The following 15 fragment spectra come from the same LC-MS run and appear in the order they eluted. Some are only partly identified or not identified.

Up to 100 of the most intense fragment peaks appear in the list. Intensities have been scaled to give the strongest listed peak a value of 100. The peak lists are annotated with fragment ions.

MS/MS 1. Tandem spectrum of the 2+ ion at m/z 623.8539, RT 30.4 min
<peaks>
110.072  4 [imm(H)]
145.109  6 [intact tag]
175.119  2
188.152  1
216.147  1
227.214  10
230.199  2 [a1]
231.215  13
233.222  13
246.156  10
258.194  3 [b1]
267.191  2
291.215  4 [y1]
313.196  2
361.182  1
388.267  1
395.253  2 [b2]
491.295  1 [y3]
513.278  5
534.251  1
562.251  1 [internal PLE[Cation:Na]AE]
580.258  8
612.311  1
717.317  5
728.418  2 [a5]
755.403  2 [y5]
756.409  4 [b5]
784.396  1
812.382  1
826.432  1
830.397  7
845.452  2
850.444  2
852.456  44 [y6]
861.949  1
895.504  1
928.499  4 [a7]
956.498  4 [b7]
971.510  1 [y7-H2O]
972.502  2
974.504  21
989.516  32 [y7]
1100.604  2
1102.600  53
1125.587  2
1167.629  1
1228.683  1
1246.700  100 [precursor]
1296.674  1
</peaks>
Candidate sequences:
1) [iTRAQ4plex]-LHPLEAEK[iTRAQ4plex] plus a sodium ion in place of a proton (+21.982 Da), site not determined - strong

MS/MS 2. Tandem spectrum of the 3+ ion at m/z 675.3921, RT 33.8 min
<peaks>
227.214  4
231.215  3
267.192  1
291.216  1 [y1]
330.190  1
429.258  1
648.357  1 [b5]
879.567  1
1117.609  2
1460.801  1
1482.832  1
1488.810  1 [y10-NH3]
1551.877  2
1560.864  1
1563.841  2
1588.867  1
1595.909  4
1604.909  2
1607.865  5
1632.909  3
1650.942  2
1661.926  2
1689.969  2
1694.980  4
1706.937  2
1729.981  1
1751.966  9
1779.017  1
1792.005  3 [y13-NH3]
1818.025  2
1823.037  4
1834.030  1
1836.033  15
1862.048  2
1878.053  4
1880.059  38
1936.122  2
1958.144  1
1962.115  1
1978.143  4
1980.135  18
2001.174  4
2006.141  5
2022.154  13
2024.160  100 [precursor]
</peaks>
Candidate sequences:
1) [iTRAQ4plex]-AVFGEELK[iTRAQ4plex]LHLDAK[iTRAQ4plex] with a sodium ion in place of a proton (+21.982 Da) (unlocalised) - very weak
2) [iTRAQ4plex]-HVVGLNDALSAARREK[iTRAQ4plex] - very weak

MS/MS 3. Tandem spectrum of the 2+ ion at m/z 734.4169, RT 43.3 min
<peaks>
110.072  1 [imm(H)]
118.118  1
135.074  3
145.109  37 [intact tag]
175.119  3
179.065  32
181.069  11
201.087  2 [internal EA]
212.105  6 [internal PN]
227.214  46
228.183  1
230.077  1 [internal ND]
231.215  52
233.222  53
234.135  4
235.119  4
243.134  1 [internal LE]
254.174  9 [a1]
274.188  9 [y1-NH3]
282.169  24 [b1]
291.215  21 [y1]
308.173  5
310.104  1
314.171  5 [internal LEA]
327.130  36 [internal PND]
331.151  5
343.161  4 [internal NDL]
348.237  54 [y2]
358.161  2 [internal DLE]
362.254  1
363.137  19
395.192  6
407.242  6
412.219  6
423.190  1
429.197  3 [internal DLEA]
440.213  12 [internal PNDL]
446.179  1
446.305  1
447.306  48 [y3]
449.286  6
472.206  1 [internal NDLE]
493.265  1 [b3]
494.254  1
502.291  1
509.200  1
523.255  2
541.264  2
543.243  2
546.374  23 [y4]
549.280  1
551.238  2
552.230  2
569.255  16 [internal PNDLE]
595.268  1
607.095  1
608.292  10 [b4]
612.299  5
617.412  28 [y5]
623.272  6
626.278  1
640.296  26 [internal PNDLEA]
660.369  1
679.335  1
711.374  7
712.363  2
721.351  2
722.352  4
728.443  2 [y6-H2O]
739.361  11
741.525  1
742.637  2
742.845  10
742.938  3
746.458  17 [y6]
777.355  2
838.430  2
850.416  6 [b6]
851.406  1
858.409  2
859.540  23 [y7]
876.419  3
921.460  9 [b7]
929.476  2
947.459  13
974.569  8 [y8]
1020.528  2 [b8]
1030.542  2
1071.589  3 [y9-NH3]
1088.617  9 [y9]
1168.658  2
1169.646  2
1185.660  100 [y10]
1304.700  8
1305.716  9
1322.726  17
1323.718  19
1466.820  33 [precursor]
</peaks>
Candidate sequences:
1) [iTRAQ4plex]-HPNDLEAVVGK[iTRAQ4plex] isolated at M+1 - very strong
Residues whose order the peaks leave open: none

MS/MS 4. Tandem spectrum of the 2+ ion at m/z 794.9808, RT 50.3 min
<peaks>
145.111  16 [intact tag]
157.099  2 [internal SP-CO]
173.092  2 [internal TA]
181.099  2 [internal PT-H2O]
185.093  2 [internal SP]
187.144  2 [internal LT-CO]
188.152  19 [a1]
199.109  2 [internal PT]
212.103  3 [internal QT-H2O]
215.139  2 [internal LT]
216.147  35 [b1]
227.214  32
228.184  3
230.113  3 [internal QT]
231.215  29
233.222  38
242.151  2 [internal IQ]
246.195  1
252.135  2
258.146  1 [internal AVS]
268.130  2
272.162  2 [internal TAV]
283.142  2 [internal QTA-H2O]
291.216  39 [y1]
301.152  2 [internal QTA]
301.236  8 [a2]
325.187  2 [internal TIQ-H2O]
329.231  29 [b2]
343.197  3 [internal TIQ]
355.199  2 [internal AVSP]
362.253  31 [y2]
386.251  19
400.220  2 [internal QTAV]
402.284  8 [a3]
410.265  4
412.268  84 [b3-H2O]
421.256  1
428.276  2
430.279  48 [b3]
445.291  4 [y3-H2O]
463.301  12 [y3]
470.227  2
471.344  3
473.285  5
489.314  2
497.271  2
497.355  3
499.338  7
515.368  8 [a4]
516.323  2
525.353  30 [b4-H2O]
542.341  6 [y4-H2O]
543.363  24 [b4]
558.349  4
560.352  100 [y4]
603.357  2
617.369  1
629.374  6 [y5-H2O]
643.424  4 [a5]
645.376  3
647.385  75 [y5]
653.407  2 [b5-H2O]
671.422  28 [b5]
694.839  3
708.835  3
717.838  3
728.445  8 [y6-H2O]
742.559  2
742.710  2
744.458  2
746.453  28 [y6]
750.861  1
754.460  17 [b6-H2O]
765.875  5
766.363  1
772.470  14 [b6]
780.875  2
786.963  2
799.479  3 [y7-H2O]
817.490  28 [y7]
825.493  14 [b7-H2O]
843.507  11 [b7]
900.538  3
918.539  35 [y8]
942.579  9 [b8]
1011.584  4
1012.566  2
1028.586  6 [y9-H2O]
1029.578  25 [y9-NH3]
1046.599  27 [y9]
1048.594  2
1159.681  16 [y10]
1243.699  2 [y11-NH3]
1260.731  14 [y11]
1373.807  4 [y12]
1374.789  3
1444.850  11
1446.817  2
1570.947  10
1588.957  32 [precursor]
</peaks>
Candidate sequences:
1) [iTRAQ4plex]-ALTIQTAVSPTAK[iTRAQ4plex] - very strong
Protein's organism: Neisseria gonorrhoeae; Residues whose order the peaks leave open: none

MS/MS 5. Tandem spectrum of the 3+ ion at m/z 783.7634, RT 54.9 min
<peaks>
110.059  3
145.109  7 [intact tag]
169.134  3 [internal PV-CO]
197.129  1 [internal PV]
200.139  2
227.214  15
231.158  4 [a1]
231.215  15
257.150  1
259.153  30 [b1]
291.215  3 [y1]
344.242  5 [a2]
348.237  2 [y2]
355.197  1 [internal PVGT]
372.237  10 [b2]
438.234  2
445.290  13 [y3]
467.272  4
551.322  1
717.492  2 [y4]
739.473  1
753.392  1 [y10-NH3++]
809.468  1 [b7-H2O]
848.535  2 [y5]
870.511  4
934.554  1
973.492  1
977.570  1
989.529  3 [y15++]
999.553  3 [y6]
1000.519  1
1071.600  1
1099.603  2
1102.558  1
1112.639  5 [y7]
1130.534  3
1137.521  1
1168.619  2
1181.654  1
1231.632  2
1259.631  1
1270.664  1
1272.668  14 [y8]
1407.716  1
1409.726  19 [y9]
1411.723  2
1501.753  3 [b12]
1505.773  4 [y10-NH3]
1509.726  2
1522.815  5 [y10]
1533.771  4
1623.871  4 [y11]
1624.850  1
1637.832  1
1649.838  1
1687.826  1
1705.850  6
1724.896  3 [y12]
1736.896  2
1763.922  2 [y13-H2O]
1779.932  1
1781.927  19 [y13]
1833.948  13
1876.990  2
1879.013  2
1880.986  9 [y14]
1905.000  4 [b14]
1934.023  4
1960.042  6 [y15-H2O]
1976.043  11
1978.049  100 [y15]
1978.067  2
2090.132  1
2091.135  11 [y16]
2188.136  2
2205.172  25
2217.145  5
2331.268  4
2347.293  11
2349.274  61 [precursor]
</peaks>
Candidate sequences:
1) [iTRAQ4plex]-NIPVGTTIHC[Carbamidomethyl]IEMK[iTRAQ4plex]PGK[iTRAQ4plex] + a sodium ion in place of a proton (+21.982 Da) (site open) - strong
Protein's organism: Neisseria gonorrhoeae

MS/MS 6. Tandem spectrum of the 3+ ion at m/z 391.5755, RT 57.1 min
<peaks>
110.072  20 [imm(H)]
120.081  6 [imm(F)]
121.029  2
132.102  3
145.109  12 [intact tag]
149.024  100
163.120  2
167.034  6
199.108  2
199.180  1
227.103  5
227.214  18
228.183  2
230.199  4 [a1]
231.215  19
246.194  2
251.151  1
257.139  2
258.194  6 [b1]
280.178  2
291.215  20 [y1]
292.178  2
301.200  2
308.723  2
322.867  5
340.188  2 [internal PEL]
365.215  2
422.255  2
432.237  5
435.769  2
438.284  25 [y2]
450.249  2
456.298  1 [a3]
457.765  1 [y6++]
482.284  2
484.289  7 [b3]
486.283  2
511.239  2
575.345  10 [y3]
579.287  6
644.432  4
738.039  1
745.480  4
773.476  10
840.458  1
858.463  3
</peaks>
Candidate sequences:
1) [iTRAQ4plex]-IPELHFK[iTRAQ4plex] isolated at M+1 - very strong
Protein's organism: Neisseria gonorrhoeae; Residues whose order the peaks leave open: P2-E3

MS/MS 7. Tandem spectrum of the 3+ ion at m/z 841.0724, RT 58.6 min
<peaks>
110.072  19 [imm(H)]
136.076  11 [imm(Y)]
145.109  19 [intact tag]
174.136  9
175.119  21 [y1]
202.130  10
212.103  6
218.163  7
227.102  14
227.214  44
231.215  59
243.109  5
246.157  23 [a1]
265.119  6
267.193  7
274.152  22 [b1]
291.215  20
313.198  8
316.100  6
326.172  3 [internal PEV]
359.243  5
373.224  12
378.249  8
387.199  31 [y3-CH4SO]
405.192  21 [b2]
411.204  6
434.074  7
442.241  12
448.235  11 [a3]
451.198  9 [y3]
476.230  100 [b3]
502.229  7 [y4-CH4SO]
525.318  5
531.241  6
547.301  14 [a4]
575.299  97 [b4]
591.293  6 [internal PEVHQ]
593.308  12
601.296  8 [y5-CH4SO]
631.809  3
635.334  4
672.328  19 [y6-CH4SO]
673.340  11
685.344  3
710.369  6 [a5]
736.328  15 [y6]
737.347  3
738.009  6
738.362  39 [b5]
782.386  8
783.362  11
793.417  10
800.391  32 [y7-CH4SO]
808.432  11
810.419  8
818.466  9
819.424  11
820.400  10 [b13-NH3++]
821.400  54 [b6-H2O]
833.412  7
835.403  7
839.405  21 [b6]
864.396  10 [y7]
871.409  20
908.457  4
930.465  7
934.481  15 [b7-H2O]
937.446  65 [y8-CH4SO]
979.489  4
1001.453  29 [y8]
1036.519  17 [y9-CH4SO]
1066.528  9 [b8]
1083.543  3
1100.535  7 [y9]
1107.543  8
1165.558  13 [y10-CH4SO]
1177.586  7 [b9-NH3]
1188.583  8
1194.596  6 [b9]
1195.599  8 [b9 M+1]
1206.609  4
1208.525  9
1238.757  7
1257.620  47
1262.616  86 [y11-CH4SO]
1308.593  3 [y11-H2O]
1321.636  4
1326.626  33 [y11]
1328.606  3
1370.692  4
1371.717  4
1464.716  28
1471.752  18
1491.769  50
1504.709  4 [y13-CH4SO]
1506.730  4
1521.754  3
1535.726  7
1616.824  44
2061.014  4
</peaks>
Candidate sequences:
1) [iTRAQ4plex]-EMAVYTLNQPEVHQAVDM[Oxidation]ER isolated at M+1 - very strong
Residues whose order the peaks leave open: L7-N8, P10-E11, A15-D17, M18-E19

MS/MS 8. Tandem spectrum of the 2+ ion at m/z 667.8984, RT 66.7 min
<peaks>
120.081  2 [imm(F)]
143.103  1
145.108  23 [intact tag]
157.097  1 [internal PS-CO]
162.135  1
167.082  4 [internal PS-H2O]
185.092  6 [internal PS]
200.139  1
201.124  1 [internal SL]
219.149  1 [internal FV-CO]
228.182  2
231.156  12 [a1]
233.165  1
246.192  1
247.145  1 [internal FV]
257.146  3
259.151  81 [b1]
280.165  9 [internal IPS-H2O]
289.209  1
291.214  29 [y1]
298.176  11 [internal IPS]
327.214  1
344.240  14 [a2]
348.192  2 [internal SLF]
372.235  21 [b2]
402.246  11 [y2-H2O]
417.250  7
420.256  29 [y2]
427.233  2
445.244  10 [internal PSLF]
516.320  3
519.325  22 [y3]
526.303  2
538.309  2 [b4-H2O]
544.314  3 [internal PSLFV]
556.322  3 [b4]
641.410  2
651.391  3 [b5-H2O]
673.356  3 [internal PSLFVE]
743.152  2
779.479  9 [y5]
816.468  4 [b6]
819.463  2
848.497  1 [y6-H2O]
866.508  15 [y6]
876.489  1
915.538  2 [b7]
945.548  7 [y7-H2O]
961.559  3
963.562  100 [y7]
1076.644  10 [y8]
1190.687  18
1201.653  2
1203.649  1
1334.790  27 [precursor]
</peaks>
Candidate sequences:
1) [iTRAQ4plex]-NIPSLFVEK[iTRAQ4plex] - very strong
Residues whose order the peaks leave open: L5-F6

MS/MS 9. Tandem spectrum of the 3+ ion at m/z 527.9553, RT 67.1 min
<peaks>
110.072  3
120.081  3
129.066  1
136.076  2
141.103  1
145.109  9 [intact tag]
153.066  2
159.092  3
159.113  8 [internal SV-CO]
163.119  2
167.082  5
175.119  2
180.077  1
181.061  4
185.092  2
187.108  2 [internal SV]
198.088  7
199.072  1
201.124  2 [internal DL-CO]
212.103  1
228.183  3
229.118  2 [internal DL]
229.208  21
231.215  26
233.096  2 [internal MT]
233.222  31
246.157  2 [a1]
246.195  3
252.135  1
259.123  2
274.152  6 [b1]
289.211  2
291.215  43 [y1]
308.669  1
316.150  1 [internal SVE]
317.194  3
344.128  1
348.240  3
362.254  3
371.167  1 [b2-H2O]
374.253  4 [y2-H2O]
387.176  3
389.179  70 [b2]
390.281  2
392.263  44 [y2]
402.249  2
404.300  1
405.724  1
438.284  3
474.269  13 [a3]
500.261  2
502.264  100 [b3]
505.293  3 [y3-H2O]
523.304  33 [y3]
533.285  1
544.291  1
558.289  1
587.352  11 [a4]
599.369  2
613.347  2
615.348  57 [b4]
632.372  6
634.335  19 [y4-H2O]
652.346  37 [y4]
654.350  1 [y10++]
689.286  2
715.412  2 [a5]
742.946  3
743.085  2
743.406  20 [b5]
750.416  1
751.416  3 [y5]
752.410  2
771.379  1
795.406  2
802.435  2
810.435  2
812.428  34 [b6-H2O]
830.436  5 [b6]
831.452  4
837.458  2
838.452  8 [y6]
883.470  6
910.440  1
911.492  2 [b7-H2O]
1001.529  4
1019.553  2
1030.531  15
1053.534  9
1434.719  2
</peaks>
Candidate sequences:
1) [iTRAQ4plex]-EDLLQSVEMTK[iTRAQ4plex] isolated at M+1 - very strong
Protein's organism: Neisseria gonorrhoeae; Residues whose order the peaks leave open: none

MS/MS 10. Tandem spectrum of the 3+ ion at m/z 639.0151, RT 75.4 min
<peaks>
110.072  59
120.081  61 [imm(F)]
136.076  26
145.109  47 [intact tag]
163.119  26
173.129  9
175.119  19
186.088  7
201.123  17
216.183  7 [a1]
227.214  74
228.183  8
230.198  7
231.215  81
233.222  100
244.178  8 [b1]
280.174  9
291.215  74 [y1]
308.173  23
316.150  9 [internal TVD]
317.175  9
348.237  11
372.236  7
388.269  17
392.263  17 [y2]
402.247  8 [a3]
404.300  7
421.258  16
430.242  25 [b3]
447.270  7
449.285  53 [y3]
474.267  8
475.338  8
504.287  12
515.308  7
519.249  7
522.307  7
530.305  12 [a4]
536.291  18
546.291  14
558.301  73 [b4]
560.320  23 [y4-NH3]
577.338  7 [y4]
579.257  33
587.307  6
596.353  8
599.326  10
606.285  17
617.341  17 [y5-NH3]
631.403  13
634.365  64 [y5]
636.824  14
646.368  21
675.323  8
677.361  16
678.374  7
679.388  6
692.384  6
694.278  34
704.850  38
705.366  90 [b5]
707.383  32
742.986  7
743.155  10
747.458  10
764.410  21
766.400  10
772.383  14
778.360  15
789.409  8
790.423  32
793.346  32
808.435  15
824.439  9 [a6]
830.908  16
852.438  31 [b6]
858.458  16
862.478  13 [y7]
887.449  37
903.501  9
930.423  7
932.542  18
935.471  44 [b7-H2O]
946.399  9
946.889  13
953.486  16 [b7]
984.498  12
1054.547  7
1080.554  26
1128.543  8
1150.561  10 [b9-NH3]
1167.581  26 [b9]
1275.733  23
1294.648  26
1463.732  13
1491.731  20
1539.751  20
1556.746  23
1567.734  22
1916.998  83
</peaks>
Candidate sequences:
1) [iTRAQ4plex]-VGEQFFTVDIGQGTK[iTRAQ4plex] isolated at M+1 - very strong
Residues whose order the peaks leave open: G2-E3

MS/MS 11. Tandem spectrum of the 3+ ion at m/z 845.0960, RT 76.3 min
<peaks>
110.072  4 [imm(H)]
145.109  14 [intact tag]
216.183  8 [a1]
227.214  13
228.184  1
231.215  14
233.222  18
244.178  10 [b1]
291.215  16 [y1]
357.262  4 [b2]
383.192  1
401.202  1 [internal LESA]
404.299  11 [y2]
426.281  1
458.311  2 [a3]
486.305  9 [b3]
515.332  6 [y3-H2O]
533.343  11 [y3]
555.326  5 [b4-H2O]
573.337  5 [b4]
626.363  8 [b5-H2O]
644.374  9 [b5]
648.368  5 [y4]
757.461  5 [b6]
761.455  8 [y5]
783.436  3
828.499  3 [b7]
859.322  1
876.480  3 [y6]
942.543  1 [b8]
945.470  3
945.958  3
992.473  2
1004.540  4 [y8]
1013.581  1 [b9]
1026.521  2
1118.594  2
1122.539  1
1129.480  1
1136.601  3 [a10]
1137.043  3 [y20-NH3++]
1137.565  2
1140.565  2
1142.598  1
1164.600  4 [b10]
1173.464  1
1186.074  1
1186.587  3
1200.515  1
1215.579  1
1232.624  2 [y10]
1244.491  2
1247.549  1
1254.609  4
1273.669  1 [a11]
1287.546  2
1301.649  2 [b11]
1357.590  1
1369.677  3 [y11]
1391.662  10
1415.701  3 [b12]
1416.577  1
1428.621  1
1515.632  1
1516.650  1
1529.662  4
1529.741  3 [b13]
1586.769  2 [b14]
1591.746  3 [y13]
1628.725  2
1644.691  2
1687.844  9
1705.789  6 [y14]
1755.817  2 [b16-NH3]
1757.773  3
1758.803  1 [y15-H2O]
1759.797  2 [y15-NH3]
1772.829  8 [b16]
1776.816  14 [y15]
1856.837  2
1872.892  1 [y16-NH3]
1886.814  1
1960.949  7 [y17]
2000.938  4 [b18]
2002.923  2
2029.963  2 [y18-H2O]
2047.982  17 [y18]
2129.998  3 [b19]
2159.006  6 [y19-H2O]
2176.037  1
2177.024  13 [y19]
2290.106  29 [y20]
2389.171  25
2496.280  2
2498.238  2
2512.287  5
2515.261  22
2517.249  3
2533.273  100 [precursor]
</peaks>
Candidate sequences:
1) [iTRAQ4plex]-VLESAIANAEHNNGADIDELK[iTRAQ4plex] with a sodium ion in place of a proton (+21.982 Da) (unlocalised) - strong
Protein's organism: Neisseria gonorrhoeae

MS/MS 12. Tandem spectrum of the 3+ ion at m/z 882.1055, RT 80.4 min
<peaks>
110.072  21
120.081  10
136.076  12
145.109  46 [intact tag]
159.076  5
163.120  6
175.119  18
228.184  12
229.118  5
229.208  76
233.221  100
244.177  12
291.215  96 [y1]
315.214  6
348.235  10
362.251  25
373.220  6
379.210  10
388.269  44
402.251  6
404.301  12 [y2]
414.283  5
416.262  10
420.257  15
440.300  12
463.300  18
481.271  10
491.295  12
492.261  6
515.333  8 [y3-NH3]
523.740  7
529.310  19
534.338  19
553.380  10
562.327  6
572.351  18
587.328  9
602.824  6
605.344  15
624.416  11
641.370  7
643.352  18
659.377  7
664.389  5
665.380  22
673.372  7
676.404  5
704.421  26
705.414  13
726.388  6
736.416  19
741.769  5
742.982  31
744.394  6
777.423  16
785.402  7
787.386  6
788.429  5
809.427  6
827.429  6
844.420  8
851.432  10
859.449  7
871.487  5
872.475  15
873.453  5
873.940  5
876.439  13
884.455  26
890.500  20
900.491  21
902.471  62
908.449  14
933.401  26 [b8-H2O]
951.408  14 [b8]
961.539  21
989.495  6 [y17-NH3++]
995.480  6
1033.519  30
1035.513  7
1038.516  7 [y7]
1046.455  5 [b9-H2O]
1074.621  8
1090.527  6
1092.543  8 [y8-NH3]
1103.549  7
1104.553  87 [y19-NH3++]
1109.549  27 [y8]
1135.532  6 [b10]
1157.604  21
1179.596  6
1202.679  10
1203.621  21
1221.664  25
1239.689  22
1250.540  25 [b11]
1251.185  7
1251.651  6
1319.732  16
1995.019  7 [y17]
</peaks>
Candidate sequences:
1) [iTRAQ4plex]-SGETEDSTIADLAVATNC[Carbamidomethyl]MQIK[iTRAQ4plex] isolated at M+2 - moderate

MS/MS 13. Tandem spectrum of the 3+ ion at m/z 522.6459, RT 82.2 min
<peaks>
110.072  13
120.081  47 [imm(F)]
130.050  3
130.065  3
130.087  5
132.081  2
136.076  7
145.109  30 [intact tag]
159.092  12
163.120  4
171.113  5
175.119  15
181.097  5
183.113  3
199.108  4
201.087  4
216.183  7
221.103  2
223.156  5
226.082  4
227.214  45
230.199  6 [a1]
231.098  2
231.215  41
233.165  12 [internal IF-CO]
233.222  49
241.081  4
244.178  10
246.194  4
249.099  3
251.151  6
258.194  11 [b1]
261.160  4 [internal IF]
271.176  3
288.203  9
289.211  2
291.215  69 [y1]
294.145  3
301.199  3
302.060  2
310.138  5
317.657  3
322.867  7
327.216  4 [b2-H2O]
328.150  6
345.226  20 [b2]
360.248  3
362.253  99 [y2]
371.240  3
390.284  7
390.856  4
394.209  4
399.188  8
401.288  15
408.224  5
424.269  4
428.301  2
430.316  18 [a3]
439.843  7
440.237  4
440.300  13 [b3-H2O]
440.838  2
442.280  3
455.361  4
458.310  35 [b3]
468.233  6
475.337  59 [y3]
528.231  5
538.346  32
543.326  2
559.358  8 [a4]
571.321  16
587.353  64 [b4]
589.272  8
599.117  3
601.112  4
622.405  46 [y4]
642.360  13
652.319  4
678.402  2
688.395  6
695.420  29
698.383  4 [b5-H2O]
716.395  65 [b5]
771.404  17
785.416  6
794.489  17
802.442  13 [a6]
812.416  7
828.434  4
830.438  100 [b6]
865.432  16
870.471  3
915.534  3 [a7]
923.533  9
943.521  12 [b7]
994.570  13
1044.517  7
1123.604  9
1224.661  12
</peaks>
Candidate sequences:
1) [iTRAQ4plex]-LSLEENIFLAK[iTRAQ4plex] isolated at M+1 - very strong
Residues whose order the peaks leave open: none

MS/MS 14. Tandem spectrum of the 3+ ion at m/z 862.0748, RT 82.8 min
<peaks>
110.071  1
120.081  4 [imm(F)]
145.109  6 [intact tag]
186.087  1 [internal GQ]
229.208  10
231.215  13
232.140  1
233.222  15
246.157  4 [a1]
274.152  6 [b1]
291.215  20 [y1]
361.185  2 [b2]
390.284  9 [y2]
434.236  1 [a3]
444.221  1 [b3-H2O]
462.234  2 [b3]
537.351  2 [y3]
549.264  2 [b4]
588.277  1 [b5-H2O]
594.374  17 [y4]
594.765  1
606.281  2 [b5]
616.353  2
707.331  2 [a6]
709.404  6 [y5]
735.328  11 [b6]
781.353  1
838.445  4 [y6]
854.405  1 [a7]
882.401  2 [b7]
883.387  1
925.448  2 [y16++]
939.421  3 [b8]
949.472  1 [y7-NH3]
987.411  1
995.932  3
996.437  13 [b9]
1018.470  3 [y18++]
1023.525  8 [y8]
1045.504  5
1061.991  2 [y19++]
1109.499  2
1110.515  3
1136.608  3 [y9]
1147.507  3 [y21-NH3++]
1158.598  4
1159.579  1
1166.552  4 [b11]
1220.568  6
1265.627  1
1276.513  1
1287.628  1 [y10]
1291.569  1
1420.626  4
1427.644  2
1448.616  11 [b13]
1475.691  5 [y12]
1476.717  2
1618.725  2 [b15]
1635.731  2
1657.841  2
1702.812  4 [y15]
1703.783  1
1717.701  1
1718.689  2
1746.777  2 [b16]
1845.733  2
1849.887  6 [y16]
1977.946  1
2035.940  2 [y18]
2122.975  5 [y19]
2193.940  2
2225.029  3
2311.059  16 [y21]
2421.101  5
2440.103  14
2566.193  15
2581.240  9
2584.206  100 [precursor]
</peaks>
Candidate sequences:
1) [iTRAQ4plex]-ESTSGEFGGLGMEIGQEDGFVK[iTRAQ4plex] with a sodium ion in place of a proton (+21.982 Da) (unlocalised) - strong

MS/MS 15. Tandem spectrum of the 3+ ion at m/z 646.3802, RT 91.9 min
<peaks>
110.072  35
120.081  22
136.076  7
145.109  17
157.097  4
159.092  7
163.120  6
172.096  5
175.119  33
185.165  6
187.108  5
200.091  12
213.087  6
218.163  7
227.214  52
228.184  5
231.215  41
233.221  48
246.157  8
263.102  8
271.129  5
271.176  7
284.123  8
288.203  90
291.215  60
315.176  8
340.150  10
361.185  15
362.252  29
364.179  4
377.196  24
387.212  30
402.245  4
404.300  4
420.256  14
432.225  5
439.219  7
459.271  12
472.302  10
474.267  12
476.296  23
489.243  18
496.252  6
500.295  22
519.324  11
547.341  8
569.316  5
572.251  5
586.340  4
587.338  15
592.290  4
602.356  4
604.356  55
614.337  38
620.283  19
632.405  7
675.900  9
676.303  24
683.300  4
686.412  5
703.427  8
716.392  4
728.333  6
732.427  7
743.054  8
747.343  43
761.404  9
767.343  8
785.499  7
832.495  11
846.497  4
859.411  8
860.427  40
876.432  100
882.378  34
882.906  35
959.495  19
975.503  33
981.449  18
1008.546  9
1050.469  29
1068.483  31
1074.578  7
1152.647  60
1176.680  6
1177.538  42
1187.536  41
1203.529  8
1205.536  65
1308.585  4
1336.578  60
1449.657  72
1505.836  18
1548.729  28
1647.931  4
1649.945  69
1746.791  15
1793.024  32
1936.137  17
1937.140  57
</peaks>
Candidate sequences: unassigned

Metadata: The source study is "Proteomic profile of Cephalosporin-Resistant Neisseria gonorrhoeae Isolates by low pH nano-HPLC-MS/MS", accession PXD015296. Source organism: Neisseria gonorrhoeae. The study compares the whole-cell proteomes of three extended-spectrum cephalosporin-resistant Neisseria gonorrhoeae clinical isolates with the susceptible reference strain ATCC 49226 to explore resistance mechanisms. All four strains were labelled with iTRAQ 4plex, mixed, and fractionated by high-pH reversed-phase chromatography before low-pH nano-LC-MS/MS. Sample details: material: cells; medium: GC agar; time: 20 h growth; extract: whole-cell lysate, tryptic peptides; itraq channels: reference strain ATCC 49226 (114) and three cephalosporin-resistant clinical isolates (115, 116, 117). The digest was prepared with trypsin. What were the spectra measured on? Q Exactive.